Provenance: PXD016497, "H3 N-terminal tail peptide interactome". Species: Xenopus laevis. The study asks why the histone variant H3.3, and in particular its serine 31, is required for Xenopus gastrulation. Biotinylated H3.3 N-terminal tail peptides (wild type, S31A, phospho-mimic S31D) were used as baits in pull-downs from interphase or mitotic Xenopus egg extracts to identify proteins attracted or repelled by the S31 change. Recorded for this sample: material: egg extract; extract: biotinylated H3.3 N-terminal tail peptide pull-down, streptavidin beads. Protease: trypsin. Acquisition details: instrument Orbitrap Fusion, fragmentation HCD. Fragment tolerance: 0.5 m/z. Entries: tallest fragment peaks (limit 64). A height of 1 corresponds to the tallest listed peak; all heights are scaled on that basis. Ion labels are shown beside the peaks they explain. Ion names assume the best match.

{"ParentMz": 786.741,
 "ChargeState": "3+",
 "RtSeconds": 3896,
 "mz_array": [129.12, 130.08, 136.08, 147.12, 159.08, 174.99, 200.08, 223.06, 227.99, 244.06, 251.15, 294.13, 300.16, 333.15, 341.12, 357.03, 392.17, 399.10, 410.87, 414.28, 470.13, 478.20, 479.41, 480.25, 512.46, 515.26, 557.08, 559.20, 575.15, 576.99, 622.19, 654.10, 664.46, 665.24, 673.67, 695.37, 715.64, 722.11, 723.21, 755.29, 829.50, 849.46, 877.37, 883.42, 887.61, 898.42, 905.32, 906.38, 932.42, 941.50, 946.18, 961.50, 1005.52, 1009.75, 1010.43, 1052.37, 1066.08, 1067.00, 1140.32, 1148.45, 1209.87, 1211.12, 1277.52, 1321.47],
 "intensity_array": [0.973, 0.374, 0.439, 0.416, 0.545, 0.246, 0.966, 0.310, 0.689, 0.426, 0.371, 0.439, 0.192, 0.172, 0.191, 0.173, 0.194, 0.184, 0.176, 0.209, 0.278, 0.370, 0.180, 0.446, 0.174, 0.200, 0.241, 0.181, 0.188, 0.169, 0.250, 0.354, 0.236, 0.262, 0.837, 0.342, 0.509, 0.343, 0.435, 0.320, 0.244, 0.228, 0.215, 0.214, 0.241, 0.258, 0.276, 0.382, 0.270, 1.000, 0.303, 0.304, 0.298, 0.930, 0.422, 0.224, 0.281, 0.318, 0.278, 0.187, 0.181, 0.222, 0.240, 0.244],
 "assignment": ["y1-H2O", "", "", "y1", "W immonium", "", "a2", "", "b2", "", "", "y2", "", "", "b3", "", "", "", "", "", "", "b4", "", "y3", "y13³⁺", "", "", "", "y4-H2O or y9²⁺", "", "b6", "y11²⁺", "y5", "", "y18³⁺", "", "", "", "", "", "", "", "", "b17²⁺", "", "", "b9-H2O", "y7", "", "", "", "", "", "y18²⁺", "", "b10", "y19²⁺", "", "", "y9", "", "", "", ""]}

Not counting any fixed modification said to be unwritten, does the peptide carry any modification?
No modifications to list.

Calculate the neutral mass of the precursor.
2357.201 Da, where the mass equals 3 times (m/z − 1.00728).

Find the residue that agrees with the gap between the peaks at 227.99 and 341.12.
A residue mass of 113.08, that of leucine or isoleucine (L/I), matches the observed gap of 113.13.

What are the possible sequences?
NIIHGSDSVESANKEIALWFK
Estimated probability: 0.99

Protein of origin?
Nucleoside diphosphate kinase A1 (P70010), residues 116 to 136 (other genes whose proteins hold it: 1).

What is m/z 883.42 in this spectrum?
The ion b17²⁺ accounts for m/z 883.42: the first 17 residues (NIIHGSDSVESANKEIA), charge 2+.

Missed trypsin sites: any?
1: after K14.

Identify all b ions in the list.
b2, b3, b4, b6, b10 and b17.